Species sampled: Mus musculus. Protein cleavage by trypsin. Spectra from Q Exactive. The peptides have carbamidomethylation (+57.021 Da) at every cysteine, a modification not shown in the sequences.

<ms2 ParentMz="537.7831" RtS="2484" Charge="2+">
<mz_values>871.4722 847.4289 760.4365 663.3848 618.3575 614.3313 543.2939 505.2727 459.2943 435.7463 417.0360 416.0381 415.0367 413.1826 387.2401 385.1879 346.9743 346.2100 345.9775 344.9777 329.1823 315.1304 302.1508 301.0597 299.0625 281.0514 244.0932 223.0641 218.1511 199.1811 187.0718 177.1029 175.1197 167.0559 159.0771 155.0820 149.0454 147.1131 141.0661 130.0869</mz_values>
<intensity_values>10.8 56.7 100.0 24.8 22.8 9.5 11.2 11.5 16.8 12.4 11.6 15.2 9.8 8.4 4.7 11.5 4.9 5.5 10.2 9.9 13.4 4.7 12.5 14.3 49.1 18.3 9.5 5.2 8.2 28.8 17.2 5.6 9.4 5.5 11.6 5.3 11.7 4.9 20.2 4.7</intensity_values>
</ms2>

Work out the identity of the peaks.
mz,ion
147.1131,y_1 +K
218.1511,y_2 +A
346.2100,y_3 +Q
459.2943,y_4 +L
663.3848,y_6 +GF
760.4365,y_7 +P
187.0718,b_2 +AD
315.1304,b_3 +Q
130.0869,y_1-NH3
329.1823,y_3-NH3
871.4722,y_8-NH3
159.0771,a_2
302.1508,internal PGF
543.2939,internal PGFLQ
614.3313,internal PGFLQA

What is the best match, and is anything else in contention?
ADQPGFLQAK (secure)

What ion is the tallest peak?
m/z 760.4365: y_7, the last 7 residues (PGFLQAK), charge 1+.

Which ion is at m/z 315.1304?
m/z 315.1304 is assigned as b_3, that is, the first 3 residues (ADQ), charge 1+.

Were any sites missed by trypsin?
No missed sites.

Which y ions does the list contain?
y1, y2, y3, y4, y6 and y7.